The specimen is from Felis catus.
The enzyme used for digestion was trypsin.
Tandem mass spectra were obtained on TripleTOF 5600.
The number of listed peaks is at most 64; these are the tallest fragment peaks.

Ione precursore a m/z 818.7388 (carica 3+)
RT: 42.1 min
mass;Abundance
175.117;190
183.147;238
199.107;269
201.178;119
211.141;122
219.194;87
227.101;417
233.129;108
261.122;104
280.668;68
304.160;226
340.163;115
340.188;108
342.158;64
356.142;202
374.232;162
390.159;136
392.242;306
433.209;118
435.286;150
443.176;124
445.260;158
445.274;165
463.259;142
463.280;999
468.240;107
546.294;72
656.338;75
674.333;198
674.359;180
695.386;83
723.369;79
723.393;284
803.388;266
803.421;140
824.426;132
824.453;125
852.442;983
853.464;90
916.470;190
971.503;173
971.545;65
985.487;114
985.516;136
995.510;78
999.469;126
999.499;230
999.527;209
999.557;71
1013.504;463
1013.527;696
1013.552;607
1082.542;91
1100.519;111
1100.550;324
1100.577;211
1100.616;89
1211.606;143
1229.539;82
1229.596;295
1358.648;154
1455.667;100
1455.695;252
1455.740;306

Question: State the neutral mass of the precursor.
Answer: 2453.195 Da, calculated as (m/z − 1.00728) × 3.

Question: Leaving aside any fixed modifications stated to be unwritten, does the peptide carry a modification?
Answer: Yes. On the peptide: an iTRAQ 8-plex tag on the N-terminus.

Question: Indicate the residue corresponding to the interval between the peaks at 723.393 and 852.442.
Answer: The match is glutamate (E): gap 129.049, residue mass 129.043.

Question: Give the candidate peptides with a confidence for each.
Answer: (itraq8)-SAPYEFPEESPIEQLEER [secure, 99%]

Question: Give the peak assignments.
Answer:
* 175.117 = y1
* 183.147 = PI-CO internal
* 199.107 = PE-CO internal
* 211.141 = PI internal
* 227.101 = PE internal
* 233.129 = PY-CO internal
* 261.122 = PY internal
* 304.160 = y2
* 340.188 = PIE internal
* 356.142 = PEE internal
* 392.242 = b1
* 433.209 = y3
* 435.286 = a2
* 443.176 = PEES internal
* 445.274 = b2-H2O
* 463.280 = b2
* 546.294 = y4
* 656.338 = y5-H2O
* 674.359 = y5
* 723.393 = b4
* 803.388 = y6
* 852.442 = b5
* 916.470 = y7
* 995.510 = y8-H2O
* 999.499 = b6
* 1013.527 = y8
* 1082.542 = y9-H2O
* 1100.550 = y9
* 1211.606 = y10-H2O
* 1229.596 = y10
* 1358.648 = y11
* 1455.695 = y12